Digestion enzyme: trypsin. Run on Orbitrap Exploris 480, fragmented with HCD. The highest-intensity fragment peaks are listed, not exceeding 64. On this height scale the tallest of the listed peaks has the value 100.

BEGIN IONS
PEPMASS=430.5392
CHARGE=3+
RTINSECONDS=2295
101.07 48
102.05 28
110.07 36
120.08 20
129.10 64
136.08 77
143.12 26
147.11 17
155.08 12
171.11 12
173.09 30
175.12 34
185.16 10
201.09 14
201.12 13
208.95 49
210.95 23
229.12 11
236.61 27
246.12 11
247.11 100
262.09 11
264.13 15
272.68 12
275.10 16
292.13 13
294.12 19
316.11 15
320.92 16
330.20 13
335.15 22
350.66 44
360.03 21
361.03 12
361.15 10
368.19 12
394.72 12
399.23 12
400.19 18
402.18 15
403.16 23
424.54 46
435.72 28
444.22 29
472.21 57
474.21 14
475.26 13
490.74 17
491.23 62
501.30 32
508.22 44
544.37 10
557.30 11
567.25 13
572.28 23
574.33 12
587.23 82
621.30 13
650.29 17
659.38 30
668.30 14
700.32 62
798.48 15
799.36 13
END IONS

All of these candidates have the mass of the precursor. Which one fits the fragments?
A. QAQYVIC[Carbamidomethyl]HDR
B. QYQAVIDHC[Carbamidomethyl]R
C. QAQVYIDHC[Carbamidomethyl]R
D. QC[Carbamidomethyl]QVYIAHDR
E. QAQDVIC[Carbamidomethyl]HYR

B (QYQAVIDHC[Carbamidomethyl]R).

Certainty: confident, 99%
Fragment assignments:
101.07 → a1
110.07 → imm H
136.08 → imm Y
143.12 → int(AV-CO)
171.11 → int(AV)
175.12 → y1
201.12 → int(ID-CO)
229.12 → int(ID)
236.61 → y3 2+
264.13 → a2
275.10 → b2-NH3
292.13 → b2
294.12 → y4 2+
335.15 → y2
350.66 → y5 2+
400.19 → y6 2+
402.18 → b3-H2O
403.16 → b3-NH3
424.54 → precursor-H2O 3+
435.72 → y7 2+
472.21 → y3
490.74 → y8-H2O 2+
572.28 → b5-H2O
587.23 → y4
700.32 → y5
Further peaks fit a co-eluting peptide: AGHTEATIDM[Oxidation]AR (3+), giving y4 508.22, b6 567.25, y5 621.30, b7 668.30